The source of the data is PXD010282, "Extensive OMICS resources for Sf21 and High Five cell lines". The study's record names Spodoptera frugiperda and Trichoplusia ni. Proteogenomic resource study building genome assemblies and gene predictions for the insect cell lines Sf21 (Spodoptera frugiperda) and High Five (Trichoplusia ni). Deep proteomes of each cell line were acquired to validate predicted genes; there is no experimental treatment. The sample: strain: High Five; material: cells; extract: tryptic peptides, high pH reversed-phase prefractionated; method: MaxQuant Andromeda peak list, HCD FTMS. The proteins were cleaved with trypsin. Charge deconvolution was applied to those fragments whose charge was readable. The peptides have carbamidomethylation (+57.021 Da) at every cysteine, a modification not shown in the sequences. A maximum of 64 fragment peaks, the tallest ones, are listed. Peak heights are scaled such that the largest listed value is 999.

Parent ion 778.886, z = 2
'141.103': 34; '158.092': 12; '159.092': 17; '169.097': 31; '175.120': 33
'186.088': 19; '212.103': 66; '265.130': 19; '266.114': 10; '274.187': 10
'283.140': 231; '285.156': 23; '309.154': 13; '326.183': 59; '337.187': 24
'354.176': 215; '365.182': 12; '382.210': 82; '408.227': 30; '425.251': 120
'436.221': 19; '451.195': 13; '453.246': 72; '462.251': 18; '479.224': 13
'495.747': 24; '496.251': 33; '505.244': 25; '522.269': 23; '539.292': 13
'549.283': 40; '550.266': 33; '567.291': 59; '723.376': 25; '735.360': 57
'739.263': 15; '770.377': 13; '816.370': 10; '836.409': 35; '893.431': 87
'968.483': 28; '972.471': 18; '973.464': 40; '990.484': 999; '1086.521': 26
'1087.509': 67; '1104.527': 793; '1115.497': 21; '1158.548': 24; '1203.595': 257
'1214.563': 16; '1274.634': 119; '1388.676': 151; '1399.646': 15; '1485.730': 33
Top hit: APNAVNPGTWSGMVR - 99%
Modifications: none
Elemental formula: C67H105N21O20S
Monoisotopic mass: 1555.7565 Da
Cleavages seen: 13 of 14
Organism: Trichoplusia ni
Measured neutral mass: 1555.757 Da
Peaks accounted for: 141.103 is a2, 158.092 is y1-NH3, 159.092 is imm W, 169.097 is b2, 175.120 is y1, 186.088 is internal NA, 212.103 is internal PN, 265.130 is b3-H2O, 266.114 is b3-NH3, 274.187 is y2, 283.140 is b3, 285.156 is internal NAV, 326.183 is a4, 354.176 is b4, 382.210 is internal PNAV, 425.251 is a5, 436.221 is b5-NH3, 453.246 is b5, 462.251 is y4, 495.747 is y9++, 496.251 is internal PNAVN, 539.292 is a6, 549.283 is y5, 550.266 is b6-NH3, 567.291 is b6, 735.360 is y6, 770.377 is p-NH3++, 836.409 is y7, 893.431 is y8, 972.471 is y9-H2O, 973.464 is y9-NH3, 990.484 is y9, 1086.521 is y10-H2O, 1087.509 is y10-NH3, 1104.527 is y10, 1203.595 is y11, 1274.634 is y12, 1388.676 is y13, 1485.730 is y14